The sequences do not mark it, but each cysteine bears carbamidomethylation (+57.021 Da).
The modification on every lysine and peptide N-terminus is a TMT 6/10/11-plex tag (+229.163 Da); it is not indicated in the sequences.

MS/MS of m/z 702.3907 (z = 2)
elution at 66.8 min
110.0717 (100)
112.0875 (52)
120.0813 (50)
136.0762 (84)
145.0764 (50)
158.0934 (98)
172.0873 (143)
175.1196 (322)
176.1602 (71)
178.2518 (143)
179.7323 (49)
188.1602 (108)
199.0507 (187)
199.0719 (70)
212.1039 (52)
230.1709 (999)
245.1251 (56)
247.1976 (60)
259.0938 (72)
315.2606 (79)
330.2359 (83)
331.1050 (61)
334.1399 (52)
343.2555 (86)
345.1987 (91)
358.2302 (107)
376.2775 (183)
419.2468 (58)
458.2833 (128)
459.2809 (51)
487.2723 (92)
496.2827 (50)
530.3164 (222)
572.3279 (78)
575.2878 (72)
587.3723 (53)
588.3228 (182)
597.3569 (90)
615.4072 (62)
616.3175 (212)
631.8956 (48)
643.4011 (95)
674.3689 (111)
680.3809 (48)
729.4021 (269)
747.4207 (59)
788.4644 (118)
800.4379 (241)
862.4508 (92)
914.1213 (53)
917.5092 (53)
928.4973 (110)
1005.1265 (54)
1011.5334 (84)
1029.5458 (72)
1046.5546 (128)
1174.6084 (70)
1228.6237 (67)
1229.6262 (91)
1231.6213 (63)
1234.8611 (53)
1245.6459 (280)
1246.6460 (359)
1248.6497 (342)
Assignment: QEELAQTISR
Confidence in the match: 99%
Also possible: n/a
Molecular formula: C56[13C]4H103N16[15N]O21; Calculated mass: 1402.7619 Da; Mass error: +3.5 ppm; Matched intensity: 43%; Backbone bonds with an ion: 8 of 9; Protein match: Trimethylamine-N-oxide reductase (Cytochrome c) (Dhaf_4918, B8G0H6); Protein positions: 270-279; Protein's organism: Desulfitobacterium hafniense; Stretches of unproven order: I8-S9
Explained peaks: 112.09 -> R-17 immonium, 158.09 -> y_1-17, 175.12 -> y_1, 230.17 -> whole tag, 245.13 -> y_2-17, 330.24 -> a_1, 358.23 -> b_1, 459.28 -> a_2, 487.27 -> b_2, 588.32 -> a_3, 616.32 -> b_3, 729.40 -> b_4, 788.46 -> y_7, 800.44 -> b_5, 917.51 -> y_8, 928.50 -> b_6, 1011.53 -> b_7-18, 1029.55 -> b_7, 1046.55 -> y_9

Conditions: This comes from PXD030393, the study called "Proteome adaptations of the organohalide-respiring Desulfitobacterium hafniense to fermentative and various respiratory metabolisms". Origin (species): Desulfitobacterium hafniense DCB-2. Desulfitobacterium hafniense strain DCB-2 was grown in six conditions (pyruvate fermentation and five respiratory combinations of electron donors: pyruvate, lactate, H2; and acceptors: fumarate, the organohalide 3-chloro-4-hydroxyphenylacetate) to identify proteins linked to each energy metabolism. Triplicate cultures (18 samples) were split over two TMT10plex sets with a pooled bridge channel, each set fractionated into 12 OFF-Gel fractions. The sample: strain: DCB-2; material: cells; extract: OFF-Gel peptide fraction; fraction: 01. The protein sample was treated with trypsin for digestion. Note that the data were acquired on Orbitrap Fusion Lumos with HCD fragmentation.